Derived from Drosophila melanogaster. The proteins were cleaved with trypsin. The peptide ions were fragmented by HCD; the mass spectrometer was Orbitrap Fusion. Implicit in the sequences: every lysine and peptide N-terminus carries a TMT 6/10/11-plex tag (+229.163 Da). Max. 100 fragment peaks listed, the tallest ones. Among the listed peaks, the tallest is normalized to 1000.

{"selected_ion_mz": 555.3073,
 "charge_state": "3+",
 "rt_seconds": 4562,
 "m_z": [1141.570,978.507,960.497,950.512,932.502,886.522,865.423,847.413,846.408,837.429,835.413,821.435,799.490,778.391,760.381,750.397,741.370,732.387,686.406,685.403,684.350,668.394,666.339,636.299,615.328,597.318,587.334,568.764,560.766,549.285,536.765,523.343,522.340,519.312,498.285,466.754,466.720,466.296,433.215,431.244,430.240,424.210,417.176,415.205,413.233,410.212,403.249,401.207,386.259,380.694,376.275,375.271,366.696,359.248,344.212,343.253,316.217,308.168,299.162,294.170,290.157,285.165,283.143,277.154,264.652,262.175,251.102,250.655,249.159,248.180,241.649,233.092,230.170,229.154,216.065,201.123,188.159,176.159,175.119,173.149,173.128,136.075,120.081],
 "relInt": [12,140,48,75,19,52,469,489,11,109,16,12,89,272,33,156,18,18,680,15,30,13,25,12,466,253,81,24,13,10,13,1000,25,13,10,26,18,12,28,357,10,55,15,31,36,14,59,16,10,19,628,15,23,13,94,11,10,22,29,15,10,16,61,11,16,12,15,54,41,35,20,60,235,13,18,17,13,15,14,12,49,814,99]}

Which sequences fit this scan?
1. NSPSYSLYFK, 0.99

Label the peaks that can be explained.
120.081 → Imm-F
136.075 → Imm-Y
173.128 → int. SL-CO
201.123 → int. SL
230.170 → whole tag
233.092 → int. SY-H2O
249.159 → int. LY-CO
251.102 → int. SY
262.175 → y2^2+
277.154 → int. LY
316.217 → a1
344.212 → b1
359.248 → y1-NH3
376.275 → y1
403.249 → a2
413.233 → b2-H2O
431.244 → b2
523.343 → y2
587.334 → a4
597.318 → b4-H2O
615.328 → b4
668.394 → y3-H2O
686.406 → y3
750.397 → a5
760.381 → b5-H2O
778.391 → b5
799.490 → y4
837.429 → a6
847.413 → b6-H2O
865.423 → b6
886.522 → y5
950.512 → a7
960.497 → b7-H2O
978.507 → b7
1141.570 → b8

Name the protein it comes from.
Inorganic pyrophosphatase (Nurf-38, O77460), residues 61 to 70; the same sequence is also encoded elsewhere (other genes: 2).

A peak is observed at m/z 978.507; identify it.
The peak at m/z 978.507 belongs to b7, i.e. the first 7 residues (NSPSYSL), charge 1+.

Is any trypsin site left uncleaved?
It has none.